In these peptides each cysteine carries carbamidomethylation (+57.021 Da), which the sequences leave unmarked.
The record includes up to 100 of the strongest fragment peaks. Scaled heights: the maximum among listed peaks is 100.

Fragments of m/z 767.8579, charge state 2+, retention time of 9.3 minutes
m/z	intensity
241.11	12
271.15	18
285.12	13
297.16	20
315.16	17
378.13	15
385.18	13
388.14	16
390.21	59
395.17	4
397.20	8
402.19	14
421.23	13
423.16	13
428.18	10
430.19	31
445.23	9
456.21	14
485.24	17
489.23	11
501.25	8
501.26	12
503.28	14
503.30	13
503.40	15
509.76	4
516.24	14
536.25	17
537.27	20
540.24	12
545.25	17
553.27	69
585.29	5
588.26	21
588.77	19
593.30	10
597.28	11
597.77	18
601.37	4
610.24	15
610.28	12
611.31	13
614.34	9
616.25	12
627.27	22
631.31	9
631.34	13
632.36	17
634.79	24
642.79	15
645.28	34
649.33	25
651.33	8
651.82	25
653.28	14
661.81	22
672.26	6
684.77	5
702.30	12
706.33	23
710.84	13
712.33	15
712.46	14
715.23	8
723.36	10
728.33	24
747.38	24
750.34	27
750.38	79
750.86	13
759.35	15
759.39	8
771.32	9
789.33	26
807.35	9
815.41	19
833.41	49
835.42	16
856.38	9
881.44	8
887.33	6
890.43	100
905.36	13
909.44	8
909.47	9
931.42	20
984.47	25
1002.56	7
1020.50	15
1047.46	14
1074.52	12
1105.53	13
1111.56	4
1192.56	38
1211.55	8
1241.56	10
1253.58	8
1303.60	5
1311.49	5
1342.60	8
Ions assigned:
| m/z | ion |
|---|---|
| 388.14 | internal QGSD |
| 390.21 | y3 |
| 430.19 | b5 |
| 503.30 | y4 |
| 509.76 | y9^2+ |
| 553.27 | y10^2+ |
| 588.26 | y11-NH3^2+ |
| 627.27 | b7-H2O |
| 631.34 | y5 |
| 645.28 | b7 |
| 651.82 | y13-H2O^2+ |
| 702.30 | b8 |
| 759.35 | p-NH3^2+ |
| 771.32 | b9-H2O |
| 789.33 | b9 |
| 815.41 | y7-H2O |
| 833.41 | y7 |
| 887.33 | b10-NH3 |
| 890.43 | y8 |
| 1105.53 | y10 |
| 1192.56 | y11 |
| 1241.56 | b13-H2O |
| 1303.60 | y13-NH3 |
| 1342.60 | b14-H2O |
Shortlist:
1. DVGASSQGSDQINTR [0.99]
Precursor error: -0.4 ppm | Share of listed intensity explained: 37% | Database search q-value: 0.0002 | Precursor neutral mass: 1533.701 Da | Residues the ladder does not order: D1-A4, N13-R15

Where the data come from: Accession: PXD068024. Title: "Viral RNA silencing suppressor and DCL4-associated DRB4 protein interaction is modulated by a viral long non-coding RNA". Organism(s): Nicotiana benthamiana. Experimental condition: material: leaf; treatment: TurboID-EYFP-p14 (bait); extract: streptavidin enrichment of biotinylated proteins; dose: 200 µM biotin; time: 40 h post-infiltration plus 6 h biotin; method: timsTOF Pro 2, DDA. Proteins were subjected to digestion with trypsin.